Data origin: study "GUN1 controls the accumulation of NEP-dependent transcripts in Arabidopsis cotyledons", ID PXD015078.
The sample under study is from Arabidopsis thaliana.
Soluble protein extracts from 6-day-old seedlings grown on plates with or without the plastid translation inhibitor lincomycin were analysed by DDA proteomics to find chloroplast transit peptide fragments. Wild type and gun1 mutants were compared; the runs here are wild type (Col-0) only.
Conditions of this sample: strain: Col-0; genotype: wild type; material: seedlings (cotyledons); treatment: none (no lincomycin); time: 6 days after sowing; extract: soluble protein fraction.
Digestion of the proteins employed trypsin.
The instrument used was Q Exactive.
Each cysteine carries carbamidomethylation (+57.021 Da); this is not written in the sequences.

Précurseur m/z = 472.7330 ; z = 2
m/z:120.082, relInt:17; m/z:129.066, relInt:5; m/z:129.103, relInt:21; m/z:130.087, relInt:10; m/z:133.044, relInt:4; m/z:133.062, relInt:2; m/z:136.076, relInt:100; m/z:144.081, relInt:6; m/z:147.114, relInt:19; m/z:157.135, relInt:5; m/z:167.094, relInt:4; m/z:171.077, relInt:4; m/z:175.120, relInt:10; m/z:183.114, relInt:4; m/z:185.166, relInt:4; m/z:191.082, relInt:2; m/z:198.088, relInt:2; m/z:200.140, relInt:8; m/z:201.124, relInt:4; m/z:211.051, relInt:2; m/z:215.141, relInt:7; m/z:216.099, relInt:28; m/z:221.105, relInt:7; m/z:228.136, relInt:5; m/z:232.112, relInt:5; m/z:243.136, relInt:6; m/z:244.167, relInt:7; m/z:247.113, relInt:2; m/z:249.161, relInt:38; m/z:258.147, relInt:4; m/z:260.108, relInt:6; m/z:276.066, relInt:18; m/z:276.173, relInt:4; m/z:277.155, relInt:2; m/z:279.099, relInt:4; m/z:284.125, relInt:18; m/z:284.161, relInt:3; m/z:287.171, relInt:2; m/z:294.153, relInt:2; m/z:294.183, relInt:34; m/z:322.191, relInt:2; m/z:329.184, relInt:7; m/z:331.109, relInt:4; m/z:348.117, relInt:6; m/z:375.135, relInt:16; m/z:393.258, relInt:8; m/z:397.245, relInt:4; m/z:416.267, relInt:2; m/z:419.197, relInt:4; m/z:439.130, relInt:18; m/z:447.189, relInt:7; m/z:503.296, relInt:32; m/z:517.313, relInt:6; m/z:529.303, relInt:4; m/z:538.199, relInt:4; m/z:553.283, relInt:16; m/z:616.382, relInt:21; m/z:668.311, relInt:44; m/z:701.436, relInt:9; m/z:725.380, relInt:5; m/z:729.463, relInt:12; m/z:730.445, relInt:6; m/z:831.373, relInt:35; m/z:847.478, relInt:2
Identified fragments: 120.082 -> F immonium, 129.103 -> y1-18, 130.087 -> y1-17, 133.044 -> C(cam) immonium, 136.076 -> Y immonium, 147.114 -> y1, 232.112 -> internal-CV-28, 249.161 -> a2, 260.108 -> internal-CV, 276.066 -> internal-DC, 276.173 -> y2-18, 277.155 -> b2, 279.099 -> internal-YD, 294.183 -> y2, 375.135 -> internal-DCV, 439.130 -> internal-YDC, 538.199 -> internal-YDCV, 553.283 -> y4, 668.311 -> y5, 831.373 -> y6
Candidate peptides:
#1 LYDCVFK (0.99)
PTMs: only the fixed ones
Elemental formula: C44H65N9O12S
Error: +4.3 ppm
Cleavages seen: 5 of 6
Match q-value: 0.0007
Observed mass: 943.451 Da
Order not shown by the fragments: C4-V5